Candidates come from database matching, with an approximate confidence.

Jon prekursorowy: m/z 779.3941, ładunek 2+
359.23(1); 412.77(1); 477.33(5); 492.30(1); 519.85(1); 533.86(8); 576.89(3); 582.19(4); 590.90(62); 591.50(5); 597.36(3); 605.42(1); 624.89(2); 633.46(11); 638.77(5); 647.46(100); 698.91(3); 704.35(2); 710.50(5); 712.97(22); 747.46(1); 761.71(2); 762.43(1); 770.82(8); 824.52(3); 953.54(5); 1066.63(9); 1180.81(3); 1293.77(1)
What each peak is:
492.30: y4+
359.23: b1+
597.36: b3+
710.50: b4+
824.52: b5+
953.54: b6+
477.33: b6++
1066.63: b7+
533.86: b7++
1180.81: b8+
590.90: b8++
1293.77: b9+
647.46: b9++
712.97: b10++
Rank 1: [TMT6plex]-ETHLNELNIMD (confidence 99%)
Mods: a TMT 6/10/11-plex tag on the N-terminus
Matched intensity: 82%
Backbone bonds with an ion: 9 of 10
Cleavage: one end was not made by the enzyme

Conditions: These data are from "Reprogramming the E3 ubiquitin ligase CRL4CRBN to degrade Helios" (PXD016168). Species of origin: Homo sapiens. Sample conditions: run type: fraction series; strain: Jurkat; material: cells; health: T-cell acute lymphoblastic leukemia cell line; time: 4 hours; tmt channels: vehicle (DMSO) x3, ALV1 1 µM, ALV2 1 µM; fraction: 19. Protease: trypsin. Run on Orbitrap Fusion Lumos, fragmented with CID. Low-resolution MS/MS; allow 0.5 m/z on fragment masses.